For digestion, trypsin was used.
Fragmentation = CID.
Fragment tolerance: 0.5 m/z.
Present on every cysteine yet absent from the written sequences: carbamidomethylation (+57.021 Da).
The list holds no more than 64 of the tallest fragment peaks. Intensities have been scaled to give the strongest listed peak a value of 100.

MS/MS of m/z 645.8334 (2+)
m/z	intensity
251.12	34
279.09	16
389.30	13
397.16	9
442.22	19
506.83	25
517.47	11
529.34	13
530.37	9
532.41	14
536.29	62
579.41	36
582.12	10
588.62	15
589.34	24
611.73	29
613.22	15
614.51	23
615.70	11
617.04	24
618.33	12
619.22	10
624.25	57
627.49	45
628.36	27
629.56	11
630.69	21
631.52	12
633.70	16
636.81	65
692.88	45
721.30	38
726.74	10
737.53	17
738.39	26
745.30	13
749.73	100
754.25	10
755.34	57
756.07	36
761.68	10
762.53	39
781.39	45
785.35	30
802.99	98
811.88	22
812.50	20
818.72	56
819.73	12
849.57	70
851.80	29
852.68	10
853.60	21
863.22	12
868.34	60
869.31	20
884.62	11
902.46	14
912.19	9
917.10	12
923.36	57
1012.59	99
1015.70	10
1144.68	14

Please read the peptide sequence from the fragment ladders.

For precursor m/z 645.8334 and charge 2+: neutral mass 1289.652 Da.

Start at 19.018 (water plus a proton) and follow the y series from the C-terminus:
y 389.30: +370.28 = an open gap
y 536.29: +146.99 = F
y 762.53: +226.24 = tentatively E + P, or L/I + L/I, order unknown
y 849.57: +87.04 = S
y 1012.59: +163.02 = Y
Difference between MH+ and the last y ion: 278.07 = tentatively D + Y, or F + M, or M + M(+15.99), order unknown

Take a proton (1.007) as the start and read the b series from the N-terminus:
b2 279.09: +278.08 = tentatively D + Y, or F + M, or M + M(+15.99), order unknown
b3 442.22: +163.13 = Y
b4 529.34: +87.12 = S
b6 755.34: +226.00 = tentatively E + P, or L/I + L/I, order unknown
b7 902.46: +147.12 = F
b9 1144.68: +242.22 = tentatively E + L/I, or K/Q + N, order unknown
Last b ion to whole peptide (MH+, less water): 127.97 = K/Q

These steps get as far as {278.08}YS{226.00}F{242.22}(K/Q), leaving the gaps open.

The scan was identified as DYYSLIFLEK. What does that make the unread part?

278.08 = DY (calculated 278.090)
226.00 = LI (calculated 226.168)
242.22 = LE (calculated 242.127)
The whole peptide comes to 1289.654 Da, against 1289.652 measured.

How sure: 99%
Peak annotations:
251.12 a2+
279.09 b2+
389.30 y3+
442.22 b3+
506.83 y8++
529.34 b4+
536.29 y4+
588.62 y9++
624.25 b5-H2O+
636.81 parent-H2O++
755.34 b6+
762.53 y6+
849.57 y7+
902.46 b7+
1012.59 y8+
1144.68 b9+